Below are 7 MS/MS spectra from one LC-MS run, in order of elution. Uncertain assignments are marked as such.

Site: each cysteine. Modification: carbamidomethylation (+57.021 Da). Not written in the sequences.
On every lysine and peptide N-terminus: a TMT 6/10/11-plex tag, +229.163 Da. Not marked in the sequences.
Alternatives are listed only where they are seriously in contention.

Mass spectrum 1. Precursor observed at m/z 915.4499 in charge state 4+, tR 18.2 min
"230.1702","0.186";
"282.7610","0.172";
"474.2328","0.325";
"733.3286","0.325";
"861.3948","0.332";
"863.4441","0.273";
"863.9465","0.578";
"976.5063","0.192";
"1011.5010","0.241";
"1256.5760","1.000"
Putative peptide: GPSGTP[+15.9949]GPDGNKGEPGAVGPAGAP[+15.9949]GPQGAAGMP[+15.9949]GER
Confidence in the match: speculative
Precursor neutral mass: 3657.770 Da
What each peak is:
474.23  y4
733.33  y7 +AGM
861.39  y9 +GA
1256.58  y13
1011.50  b9
863.44  b14(2+)
230.17  cleaved tag

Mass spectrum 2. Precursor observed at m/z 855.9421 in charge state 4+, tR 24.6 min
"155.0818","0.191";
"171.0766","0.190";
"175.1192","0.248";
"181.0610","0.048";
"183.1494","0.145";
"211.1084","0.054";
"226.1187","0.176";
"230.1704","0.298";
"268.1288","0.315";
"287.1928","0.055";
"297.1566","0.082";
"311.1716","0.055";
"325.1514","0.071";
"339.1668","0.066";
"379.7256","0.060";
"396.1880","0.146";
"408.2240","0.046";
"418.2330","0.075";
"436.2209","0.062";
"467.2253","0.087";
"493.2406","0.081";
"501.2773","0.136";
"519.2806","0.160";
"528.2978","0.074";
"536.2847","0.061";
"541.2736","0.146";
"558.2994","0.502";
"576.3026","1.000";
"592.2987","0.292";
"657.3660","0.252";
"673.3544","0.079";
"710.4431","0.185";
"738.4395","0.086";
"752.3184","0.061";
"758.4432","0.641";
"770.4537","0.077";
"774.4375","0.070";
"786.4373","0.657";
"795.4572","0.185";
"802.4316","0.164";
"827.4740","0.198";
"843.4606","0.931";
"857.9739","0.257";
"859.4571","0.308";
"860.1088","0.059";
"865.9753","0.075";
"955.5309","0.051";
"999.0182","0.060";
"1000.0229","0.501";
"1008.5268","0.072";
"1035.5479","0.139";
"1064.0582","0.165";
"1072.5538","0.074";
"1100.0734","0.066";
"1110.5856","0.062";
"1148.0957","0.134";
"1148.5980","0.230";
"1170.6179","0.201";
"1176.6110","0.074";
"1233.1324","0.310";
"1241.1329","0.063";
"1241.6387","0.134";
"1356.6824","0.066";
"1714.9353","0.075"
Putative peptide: GMTGPIGPP[+15.9949]GP[+15.9949]AGAP[+15.9949]GDKGESGAQGLVGPTGAR
Confidence in the match: speculative
Not ruled out: GMTGPIGP[+15.9949]P[+15.9949]GPAGAP[+15.9949]GDKGESGAQGLVGPTGAR (speculative)
Precursor neutral mass: 3419.739 Da
What each peak is, taking the likeliest candidate:
175.12  y1 +R
501.28  y5
558.30  y6 +G
657.37  y7 +V
770.45  y8 +L
827.47  y9 +G
955.53  y10 +Q
1170.62  y13 +SGA
1356.68  y15 +GE
1000.02  y19(2+)
1035.55  y20(2+) +A
1064.06  y21(2+) +G
1241.13  y25(2+)
860.11  y26(3+) +P
287.19  b1 +G
418.23  b2 +M
519.28  b3 +T
576.30  b4 +G
673.35  b5 +P
786.44  b6 +I
843.46  b7 +G
1110.59  b10 +PP[+15.9949]G
541.27  y6-17
758.44  a6
155.08  int. GP
171.08  int. P[+15.9949]G
211.11  int. PP[+15.9949]
268.13  int. GPP[+15.9949]
325.15  int. GPP[+15.9949]G
230.17  cleaved tag
1241.64  y25(2+)+i

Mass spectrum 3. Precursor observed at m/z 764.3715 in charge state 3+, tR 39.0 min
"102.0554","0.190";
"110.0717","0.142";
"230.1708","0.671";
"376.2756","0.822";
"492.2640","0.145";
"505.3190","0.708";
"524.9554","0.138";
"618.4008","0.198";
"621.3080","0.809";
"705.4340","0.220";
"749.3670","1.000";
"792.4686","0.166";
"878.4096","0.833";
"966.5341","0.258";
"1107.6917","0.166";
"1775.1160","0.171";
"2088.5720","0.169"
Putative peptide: DFEQEM[+15.9949]GTAASSSSLEK
Confidence in the match: firm
Matched intensity: 88%; Precursor neutral mass: 2290.093 Da
What each peak is:
376.28  y1 +K
505.32  y2 +E
618.40  y3 +L
705.43  y4 +S
792.47  y5 +S
966.53  y7 +SS
492.26  b2 +DF
621.31  b3 +E
749.37  b4 +Q
878.41  b5 +E
102.06  E immonium
230.17  cleaved tag

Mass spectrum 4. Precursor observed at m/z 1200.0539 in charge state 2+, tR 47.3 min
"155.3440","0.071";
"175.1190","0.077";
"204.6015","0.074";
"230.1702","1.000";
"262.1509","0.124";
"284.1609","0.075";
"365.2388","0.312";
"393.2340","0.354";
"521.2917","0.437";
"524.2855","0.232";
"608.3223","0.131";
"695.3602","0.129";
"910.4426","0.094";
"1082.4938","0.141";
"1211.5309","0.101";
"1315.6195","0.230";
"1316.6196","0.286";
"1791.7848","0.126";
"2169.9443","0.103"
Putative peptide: YQSSQSGDEMTSLTEYVSR selected as M+2
Confidence in the match: firm
Matched intensity: 89%; Precursor neutral mass: 2398.093 Da (M+2 peak)
What each peak is:
175.12  y1 +R
262.15  y2 +S
524.29  y4 +YV
1315.62  y11
393.23  b1 +Y
521.29  b2 +Q
608.32  b3 +S
695.36  b4 +S
910.44  b6 +QS
1082.49  b8 +GD
1211.53  b9 +E
365.24  a1
230.17  cleaved tag
1316.62  y11+i

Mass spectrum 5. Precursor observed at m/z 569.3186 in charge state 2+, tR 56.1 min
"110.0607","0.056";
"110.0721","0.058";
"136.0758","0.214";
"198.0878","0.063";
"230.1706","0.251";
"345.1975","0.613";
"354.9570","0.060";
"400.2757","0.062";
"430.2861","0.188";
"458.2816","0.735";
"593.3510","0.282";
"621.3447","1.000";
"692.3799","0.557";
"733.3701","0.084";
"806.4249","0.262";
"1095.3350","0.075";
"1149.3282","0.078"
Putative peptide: DLYANTVL
Confidence in the match: good
Matched intensity: 88%; Precursor neutral mass: 1136.623 Da
What each peak is:
345.20  b1 +D
458.28  b2 +L
621.34  b3 +Y
692.38  b4 +A
806.42  b5 +N
430.29  a2
593.35  a3
136.08  Y immonium
230.17  cleaved tag

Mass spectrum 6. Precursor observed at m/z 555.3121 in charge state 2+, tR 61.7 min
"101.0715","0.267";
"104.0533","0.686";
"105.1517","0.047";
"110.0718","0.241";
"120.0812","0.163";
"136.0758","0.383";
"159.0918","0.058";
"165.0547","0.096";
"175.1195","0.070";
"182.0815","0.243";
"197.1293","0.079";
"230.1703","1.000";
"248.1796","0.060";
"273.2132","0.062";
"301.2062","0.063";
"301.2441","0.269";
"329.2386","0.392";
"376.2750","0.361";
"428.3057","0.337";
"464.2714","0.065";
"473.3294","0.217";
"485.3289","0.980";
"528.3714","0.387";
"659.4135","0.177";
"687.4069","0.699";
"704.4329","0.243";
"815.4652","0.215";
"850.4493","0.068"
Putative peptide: VVGAMQLY
Confidence in the match: firm
Matched intensity: 71%; Precursor neutral mass: 1108.610 Da
What each peak is:
182.08  y1 +Y
329.24  b1 +V
428.31  b2 +V
485.33  b3 +G
687.41  b5 +AM
815.47  b6 +Q
301.24  a1
659.41  a5
101.07  Q immonium
104.05  M immonium
136.08  Y immonium
230.17  cleaved tag

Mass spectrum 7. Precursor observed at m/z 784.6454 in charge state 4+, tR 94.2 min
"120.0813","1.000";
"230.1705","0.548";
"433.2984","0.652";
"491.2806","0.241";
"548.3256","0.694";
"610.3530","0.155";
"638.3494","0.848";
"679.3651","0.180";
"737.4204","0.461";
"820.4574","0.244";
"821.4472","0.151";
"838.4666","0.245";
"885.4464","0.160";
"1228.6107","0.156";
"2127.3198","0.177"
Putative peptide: GFGFVTFENPEDAKDAMAAMN[+0.9840]GK
Confidence in the match: good
Matched intensity: 97%; Precursor neutral mass: 3134.552 Da
What each peak is:
433.30  y2 +GK
548.33  y3 +N[+0.9840]
679.37  y4 +M
821.45  y6 +AA
491.28  b3 +GFG
638.35  b4 +F
737.42  b5 +V
838.47  b6 +T
1228.61  b9 +FEN
820.46  b6-18
610.35  a4
885.45  int. PEDAKD
120.08  F immonium
230.17  cleaved tag

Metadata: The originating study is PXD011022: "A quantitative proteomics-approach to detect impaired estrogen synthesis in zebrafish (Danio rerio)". Species: Danio rerio. Zebrafish were exposed for 21 days to the aromatase inhibitor fadrozole at 0, 0.1, 1 and 10 µg/L in a fish short-term reproduction assay to link aromatase inhibition with reproductive effects. Liver and gonad proteomes of each sex were quantified by TMT-6plex, with the dose groups and replicates pooled into one multiplexed run per tissue. Tissue homogenized in urea/thiourea/CHAPS/TEAB; TCEP reduction, iodoacetamide alkylation, overnight trypsin digestion; TMT-6plex labelling and pooling; nanoLC gradient 5–95% acetonitrile, data-dependent acquisition on Q Exactive. The sample: material: testis; time: 21 days exposure. Protease used: trypsin. Acquisition was done on Q Exactive.